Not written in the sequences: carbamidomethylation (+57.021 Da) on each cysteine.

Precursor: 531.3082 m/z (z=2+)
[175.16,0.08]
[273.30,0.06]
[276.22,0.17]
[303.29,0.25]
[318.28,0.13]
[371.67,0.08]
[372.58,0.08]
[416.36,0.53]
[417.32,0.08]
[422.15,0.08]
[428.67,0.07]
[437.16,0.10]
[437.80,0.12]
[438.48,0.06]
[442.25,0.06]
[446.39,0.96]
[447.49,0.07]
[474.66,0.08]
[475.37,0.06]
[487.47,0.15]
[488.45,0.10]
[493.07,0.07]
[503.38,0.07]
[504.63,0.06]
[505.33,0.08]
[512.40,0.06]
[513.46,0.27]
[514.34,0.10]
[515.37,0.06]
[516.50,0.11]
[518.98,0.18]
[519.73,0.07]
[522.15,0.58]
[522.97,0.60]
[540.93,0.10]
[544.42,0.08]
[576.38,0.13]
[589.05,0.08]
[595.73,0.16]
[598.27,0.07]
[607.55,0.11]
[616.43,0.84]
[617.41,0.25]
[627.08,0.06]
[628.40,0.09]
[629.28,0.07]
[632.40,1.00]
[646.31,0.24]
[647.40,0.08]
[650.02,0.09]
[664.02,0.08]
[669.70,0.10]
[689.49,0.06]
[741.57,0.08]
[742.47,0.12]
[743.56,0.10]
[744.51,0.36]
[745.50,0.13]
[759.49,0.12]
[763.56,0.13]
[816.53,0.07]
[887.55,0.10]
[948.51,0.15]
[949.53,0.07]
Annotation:
175.16  y1
303.29  y2
416.36  y3
616.43  y5
744.51  y6
948.51  y8
318.28  b3
646.31  b6
759.49  b7
887.55  b8
512.40  y4-NH3
628.40  b6-H2O
741.57  b7-H2O
742.47  b7-NH3
505.33  a5
446.39  b4 or y7^2
522.15  p-H2O^2
417.32  y3 iso1
617.41  y5 iso1
647.40  b6 iso1
745.50  y6 iso1
949.53  y8 iso1
Leading candidate: LGFQSLIQR (0.99)
PTMs: none | Theoretical neutral mass: 1060.6029 Da | Precursor error: -1.0 ppm | Explained intensity: 50% | Residues whose order the peaks leave open: G2-F3, S5-L6

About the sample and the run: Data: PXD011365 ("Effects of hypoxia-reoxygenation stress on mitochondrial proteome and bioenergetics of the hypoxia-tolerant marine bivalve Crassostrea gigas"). Sample origin: Magallana gigas. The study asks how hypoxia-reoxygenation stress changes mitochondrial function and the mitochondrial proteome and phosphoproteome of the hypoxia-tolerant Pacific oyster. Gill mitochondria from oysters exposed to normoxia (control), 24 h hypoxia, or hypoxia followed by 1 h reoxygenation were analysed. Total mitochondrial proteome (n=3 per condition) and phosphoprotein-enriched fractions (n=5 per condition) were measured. The sample: material: gill mitochondria; extract: phosphoprotein-enriched mitochondrial proteins. Proteolysis: trypsin. Fragment masses are of low resolution, good to about 0.5 m/z.